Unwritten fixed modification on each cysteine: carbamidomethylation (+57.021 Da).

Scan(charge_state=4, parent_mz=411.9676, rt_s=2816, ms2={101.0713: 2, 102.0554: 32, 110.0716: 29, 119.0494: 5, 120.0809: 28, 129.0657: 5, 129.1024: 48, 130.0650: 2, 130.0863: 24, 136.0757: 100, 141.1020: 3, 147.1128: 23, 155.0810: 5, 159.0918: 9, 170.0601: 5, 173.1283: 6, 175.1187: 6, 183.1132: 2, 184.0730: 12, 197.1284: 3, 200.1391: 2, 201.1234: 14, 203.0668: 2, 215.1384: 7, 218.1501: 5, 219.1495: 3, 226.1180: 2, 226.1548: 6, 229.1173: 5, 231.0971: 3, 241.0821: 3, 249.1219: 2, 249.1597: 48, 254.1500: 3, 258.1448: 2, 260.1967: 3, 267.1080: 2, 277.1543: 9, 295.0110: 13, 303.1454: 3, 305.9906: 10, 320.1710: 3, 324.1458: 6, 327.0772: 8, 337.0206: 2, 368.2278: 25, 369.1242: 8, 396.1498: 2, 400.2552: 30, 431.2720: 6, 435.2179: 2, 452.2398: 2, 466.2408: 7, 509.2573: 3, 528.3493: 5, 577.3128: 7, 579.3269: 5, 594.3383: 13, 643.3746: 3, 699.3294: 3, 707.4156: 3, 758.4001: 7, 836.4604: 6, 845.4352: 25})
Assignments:
| m/z | ion |
|---|---|
| 101.0713 | imm Q |
| 102.0554 | imm E |
| 110.0716 | imm H |
| 129.1024 | y1-H2O |
| 130.0863 | y1-NH3 |
| 136.0757 | imm Y |
| 147.1128 | y1 |
| 159.0918 | imm W |
| 258.1448 | y2-NH3 |
| 396.1498 | HEE internal |
| 431.2720 | y3 |
| 435.2179 | b3-NH3 |
| 452.2398 | b3 |
| 577.3128 | y4-NH3 |
| 594.3383 | y4 |
| 707.4156 | y5 |
| 836.4604 | y6 |
Leading candidate: KWHEEVEIYRQK
Probability correct: 0.98
Error: -0.4 ppm
Matched intensity: 46%
Bond coverage: 6 of 11
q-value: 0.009
Source protein: Apolipoprotein A-I (APOA1, P15497)
Protein positions: 130-141
Protein's organism: Bos taurus
Neutral mass: 1643.841 Da

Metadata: Species in the dataset: Homo sapiens and Mus musculus. Sample details: strain: Pan02 (pancreatic cancer cell line); material: exosomes from cell culture supernatant; extract: sequential ultracentrifugation, tryptic digest. Digestion enzyme: trypsin. Fragment ions were generated by HCD.